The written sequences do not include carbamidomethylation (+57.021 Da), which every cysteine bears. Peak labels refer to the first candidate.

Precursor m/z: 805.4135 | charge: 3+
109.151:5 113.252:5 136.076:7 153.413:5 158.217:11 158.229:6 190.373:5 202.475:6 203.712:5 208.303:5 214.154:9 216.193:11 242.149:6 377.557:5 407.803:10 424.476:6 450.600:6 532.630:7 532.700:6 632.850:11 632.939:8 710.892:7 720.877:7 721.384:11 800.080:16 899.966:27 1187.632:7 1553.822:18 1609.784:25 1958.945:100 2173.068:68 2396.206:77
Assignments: 720.877 is y(13)++, 1553.822 is y(14)+ +L, 899.966 is y(16)++ +NM, 1958.945 is y(17)+ +C, 2173.068 is y(19)+ +TI, 242.149 is b(2)+ +QL, 214.154 is a(2)+, 721.384 is y(13)++ isotope
Sequences that fit:
#1 QLTICNMLQGATELVAEPNRR | fairly confident
Formula: C100H172N32O33S2
Calculated monoisotopic mass: 2413.2206 Da
Bonds covered: 5 of 20
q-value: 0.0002
From protein: Leucine-rich repeat-containing protein 41 (LRRC41, Q15345)
Protein positions: 166-186
Stretches of unproven order: Q1-L2, T3-I4, N6-M7, Q9-R21

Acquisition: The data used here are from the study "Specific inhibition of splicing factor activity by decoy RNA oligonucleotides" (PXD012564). The specimen is from Homo sapiens. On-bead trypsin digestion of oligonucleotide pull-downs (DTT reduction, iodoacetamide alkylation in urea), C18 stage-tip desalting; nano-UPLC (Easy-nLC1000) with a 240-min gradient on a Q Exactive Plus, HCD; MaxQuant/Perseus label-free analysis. The sample: strain: HEK293; material: nuclear extract; extract: biotinylated RNA oligonucleotide pull-down. Cleavage enzyme: trypsin. Charge deconvolution was applied to those fragments whose charge was readable.